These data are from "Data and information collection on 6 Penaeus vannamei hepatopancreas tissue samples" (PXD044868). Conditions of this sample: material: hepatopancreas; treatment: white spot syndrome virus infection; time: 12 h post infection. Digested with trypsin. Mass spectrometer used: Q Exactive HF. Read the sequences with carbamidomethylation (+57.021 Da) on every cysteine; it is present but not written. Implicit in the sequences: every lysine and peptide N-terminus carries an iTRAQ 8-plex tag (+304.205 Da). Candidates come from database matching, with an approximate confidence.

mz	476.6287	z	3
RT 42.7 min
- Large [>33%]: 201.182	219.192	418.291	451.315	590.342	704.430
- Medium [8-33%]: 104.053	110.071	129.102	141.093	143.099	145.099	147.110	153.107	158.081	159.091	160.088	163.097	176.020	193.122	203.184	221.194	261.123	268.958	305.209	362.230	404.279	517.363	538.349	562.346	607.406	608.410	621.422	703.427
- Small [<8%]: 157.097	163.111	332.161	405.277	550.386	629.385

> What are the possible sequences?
{"VLLEMSK": "90%"}

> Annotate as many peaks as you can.
451.315	y1
517.363	b2
404.279	b1
538.349	y2
104.053	imm M